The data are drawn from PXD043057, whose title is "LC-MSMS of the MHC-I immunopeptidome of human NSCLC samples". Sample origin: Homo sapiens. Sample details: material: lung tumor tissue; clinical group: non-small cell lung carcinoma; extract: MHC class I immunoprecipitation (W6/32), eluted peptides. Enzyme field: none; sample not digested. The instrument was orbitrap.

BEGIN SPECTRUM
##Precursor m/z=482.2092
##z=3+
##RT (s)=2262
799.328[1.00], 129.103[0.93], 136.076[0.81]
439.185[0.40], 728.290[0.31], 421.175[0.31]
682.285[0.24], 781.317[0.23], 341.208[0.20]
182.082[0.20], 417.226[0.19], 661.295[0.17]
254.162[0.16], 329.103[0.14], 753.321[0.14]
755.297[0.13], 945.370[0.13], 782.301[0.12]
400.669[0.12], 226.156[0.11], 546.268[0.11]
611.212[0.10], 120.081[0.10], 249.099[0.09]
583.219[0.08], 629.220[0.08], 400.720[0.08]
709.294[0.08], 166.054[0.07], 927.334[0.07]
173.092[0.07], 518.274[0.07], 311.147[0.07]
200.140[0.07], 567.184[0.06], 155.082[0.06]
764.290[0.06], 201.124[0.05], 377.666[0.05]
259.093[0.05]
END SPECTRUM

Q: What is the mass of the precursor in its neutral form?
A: The value is 1443.606 Da, the product of (m/z − 1.00728) and 3.

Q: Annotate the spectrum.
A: Y immonium (136.076) | y1 (182.082) | b2 (254.162) | b3 (417.226) | a4 (518.274) | b4 (546.268) | b5 (661.295)

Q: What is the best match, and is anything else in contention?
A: RPYEDSSQHYY 99%